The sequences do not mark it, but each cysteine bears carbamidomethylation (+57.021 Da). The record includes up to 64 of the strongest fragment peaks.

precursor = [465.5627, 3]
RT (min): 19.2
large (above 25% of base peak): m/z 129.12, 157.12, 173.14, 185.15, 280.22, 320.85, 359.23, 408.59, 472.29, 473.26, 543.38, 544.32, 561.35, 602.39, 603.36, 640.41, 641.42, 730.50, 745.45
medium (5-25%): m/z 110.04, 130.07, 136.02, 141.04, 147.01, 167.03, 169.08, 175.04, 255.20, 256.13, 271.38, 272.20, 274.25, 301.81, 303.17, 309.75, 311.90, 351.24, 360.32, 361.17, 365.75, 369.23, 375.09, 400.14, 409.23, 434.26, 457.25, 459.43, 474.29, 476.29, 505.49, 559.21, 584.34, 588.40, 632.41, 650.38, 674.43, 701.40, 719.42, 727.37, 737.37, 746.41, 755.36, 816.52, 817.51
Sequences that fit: {"KYDCTSPALSPR": "very strong"}
Modifications: only the fixed ones; Elemental formula: C59H95N17O20S; Calculated mass: 1393.6660 Da; Error: +0.2 ppm; Matched intensity: 33%; Bonds covered: 7 of 11; Protein: Proteophosphoglycan ppg4, related (TGME49_224540, S8F0G0); Residues: 3796-3807; Protein's organism: Toxoplasma gondii
Fragment assignments: 640.41 (y6), 320.85 (y6(2+)), 543.38 (y5), 472.29 (y4), 641.42 (y6 iso1), 157.12 (y1-18), 359.23 (y3), 544.32 (y5 iso1), 272.20 (y2), 255.20 (y2-17), 175.04 (y1), 274.25 (b2-18), 755.36 (b6), 727.37 (y7), 136.02 (imm Y)

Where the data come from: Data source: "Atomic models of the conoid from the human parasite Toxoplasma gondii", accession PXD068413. Source organism: Toxoplasma gondii. Protein cleavage by trypsin. MS instrument: Orbitrap Eclipse. Fragments were measured at unit resolution, so match them within 0.5 m/z.